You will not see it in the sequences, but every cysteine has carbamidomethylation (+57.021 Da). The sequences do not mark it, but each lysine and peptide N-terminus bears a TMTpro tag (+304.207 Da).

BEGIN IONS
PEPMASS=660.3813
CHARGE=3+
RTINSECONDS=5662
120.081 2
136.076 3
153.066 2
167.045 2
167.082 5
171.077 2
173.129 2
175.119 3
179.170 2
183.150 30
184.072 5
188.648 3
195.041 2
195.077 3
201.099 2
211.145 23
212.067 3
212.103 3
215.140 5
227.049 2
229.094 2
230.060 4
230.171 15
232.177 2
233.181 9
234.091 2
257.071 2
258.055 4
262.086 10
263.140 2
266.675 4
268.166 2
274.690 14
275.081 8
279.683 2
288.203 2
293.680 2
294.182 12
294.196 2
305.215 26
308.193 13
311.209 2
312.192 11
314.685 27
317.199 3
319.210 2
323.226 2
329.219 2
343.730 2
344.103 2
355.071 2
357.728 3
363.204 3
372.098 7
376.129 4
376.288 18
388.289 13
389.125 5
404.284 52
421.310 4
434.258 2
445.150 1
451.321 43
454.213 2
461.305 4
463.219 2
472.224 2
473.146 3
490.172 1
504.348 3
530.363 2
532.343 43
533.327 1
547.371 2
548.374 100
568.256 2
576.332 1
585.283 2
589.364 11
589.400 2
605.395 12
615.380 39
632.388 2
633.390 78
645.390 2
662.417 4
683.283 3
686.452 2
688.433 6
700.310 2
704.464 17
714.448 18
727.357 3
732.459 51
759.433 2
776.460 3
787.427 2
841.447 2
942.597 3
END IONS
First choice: VQTVPLTCNNPK
Assignment confidence: 99%
Other contenders: nothing close
Theoretical neutral mass: 1978.1167 Da
Explained intensity: 74%
Bond coverage: 9 of 11
Precursor neutral mass: 1978.122 Da
Order taken from the database: P5-L6, T7-C8
Labelled peaks:
548.374	y2
633.390	b3
404.284	b1
732.459	b4
532.343	b2
451.321	y1
615.380	b3-H2O
183.150	internal PL-CO
305.215	cleaved tag
211.145	internal PL
714.448	b4-H2O
376.288	a1
704.464	a4
274.690	y2++
294.182	internal PLT-H2O
605.395	a3
312.192	internal PLT
262.086	internal TC
275.081	internal CN
215.140	internal LT
389.125	internal CNN
376.129	internal TCN
662.417	y3
504.348	a2
212.103	internal NP
776.460	y4
942.597	b6
759.433	y4-NH3
700.310	internal PLTCNN
234.091	internal TC-CO
229.094	internal NN
472.224	internal PLTC
201.099	internal NN-CO
645.390	y3-NH3
530.363	y2-H2O
490.172	internal TCNN

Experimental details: Organism(s): Rattus norvegicus. The sample: material: whole brain. Enzymatic digestion was performed using trypsin. The fragmentation method was HCD, and the measurements were made on Orbitrap Fusion.